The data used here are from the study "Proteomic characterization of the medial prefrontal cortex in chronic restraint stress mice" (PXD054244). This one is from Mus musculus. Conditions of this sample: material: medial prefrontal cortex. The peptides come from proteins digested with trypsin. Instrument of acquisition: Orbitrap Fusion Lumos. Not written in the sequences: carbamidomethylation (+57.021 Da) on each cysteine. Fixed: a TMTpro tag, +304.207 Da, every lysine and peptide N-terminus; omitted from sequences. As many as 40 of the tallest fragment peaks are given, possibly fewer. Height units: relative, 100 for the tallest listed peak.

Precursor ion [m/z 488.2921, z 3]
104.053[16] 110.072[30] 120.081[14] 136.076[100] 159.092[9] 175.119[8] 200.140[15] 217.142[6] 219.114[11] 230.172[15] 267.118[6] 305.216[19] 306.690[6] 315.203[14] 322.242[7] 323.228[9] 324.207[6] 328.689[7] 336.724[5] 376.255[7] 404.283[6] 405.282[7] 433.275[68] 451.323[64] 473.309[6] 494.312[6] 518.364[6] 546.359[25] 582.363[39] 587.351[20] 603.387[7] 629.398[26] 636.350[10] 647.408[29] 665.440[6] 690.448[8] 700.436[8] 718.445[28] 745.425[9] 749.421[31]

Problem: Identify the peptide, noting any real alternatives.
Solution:
1. QLTAYMK - secure

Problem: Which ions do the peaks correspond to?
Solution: imm M at 104.05, imm Y at 136.08, whole tag at 305.22, a1 at 405.28, b1 at 433.28, y1 at 451.32, a2 at 518.36, b2 at 546.36, y2 at 582.36, b3-H2O at 629.40, b3 at 647.41, a4 at 690.45, b4-H2O at 700.44, b4 at 718.45, y3 at 745.43

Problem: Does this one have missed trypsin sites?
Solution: Missed sites: 0.

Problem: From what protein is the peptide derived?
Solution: Cytoplasmic dynein 1 heavy chain 1 (Dync1h1, Q9JHU4), residues 655 to 661.

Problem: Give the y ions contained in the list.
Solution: y1, y2 and y3.